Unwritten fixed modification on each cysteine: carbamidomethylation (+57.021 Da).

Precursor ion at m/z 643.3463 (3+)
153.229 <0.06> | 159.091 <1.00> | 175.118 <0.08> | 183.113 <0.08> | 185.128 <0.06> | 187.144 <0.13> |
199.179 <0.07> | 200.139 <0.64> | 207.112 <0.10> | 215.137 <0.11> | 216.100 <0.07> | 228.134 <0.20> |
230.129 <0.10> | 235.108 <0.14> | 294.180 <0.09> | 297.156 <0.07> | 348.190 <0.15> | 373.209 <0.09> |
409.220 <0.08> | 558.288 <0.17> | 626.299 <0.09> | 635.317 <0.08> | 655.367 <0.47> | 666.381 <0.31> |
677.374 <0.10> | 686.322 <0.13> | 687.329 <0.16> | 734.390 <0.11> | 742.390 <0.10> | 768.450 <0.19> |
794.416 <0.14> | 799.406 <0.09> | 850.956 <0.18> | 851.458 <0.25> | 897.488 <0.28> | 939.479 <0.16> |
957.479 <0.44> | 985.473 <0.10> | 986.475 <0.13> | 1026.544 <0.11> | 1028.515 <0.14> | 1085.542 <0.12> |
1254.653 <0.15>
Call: NISFLVDNKELPHVFR
Certainty: 90%
Alternative assignments: -
Molecular formula: C89H138N24O24; Calculated mass: 1927.0316 Da; Precursor mass error: -7.5 ppm; Explained intensity: 39%; Cleavages seen: 7 of 15; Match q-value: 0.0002; Taxon: Saccharomyces cerevisiae; Order not fixed by the main ion series: N1-I2, S3-L5, D7-K9, P12-F15
Annotation: 175.118 is y1, 655.367 is y5, 768.450 is y6, 897.488 is y7, 1254.653 is y10, 677.374 is y11^2+, 850.956 is y14^2+, 228.134 is b2, 297.156 is b3-H2O, 558.288 is b5-NH3, 200.139 is a2, 348.190 is internal ISF, 851.458 is y14^2+ isotope

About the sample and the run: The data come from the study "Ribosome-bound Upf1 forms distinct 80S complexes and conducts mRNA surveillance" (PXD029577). Organism of origin: Saccharomyces cerevisiae. Proteolysis was carried out with trypsin.